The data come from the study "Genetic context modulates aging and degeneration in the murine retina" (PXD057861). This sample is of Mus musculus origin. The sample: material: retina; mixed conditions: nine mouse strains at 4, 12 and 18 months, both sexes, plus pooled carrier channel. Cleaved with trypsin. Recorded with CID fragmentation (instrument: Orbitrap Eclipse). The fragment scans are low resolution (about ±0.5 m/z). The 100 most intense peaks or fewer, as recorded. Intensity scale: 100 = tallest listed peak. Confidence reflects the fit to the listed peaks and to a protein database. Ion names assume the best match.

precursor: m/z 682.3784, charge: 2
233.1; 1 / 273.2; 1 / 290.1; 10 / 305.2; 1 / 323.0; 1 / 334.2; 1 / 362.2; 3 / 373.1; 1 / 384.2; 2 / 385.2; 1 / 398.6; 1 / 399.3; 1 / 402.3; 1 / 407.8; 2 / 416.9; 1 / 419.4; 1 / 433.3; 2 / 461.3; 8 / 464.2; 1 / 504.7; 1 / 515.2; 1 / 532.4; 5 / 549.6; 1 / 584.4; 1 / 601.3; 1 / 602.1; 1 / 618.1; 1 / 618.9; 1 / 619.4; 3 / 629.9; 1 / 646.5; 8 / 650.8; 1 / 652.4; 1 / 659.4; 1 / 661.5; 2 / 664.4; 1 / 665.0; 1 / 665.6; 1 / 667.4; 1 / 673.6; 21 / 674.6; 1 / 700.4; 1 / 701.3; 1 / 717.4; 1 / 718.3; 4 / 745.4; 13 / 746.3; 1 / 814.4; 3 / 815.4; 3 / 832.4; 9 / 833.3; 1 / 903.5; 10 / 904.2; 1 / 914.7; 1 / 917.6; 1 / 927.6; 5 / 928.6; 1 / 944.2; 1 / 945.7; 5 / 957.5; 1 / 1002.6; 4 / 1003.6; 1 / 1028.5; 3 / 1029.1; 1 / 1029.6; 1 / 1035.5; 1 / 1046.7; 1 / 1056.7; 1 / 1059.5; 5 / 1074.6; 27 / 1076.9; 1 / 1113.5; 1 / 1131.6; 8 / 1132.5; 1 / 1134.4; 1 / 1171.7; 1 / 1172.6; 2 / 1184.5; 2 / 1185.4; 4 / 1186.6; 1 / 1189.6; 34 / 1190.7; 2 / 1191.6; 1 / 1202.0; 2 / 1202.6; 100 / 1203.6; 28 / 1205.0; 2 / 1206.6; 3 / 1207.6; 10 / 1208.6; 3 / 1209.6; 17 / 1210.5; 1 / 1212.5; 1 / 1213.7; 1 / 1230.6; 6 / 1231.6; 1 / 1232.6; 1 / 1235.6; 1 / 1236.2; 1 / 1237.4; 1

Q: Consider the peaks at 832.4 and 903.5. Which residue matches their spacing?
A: The residue matching the gap of 71.1 is alanine (A), residue mass 71.0.

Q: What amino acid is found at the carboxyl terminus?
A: The residue is arginine (R).

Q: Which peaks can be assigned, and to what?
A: 290.1 = y2, 619.4 = y5, 718.3 = y6, 832.4 = y7, 903.5 = y8, 1002.6 = y9, 362.2 = b1, 461.3 = b2, 646.5 = b4, 745.4 = b5, 945.7 = b7, 1074.6 = b8, 1189.6 = b9, 927.6 = b7-H2O, 1172.6 = b9-NH3, 433.3 = a2, 673.6 = precursor-H2O 2+, 746.3 = b5 iso1, 833.3 = y7 iso1, 1003.6 = y9 iso1, 1190.7 = b9 iso1

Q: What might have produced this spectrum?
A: [TMTpro]-GVANVSIEDR - 99%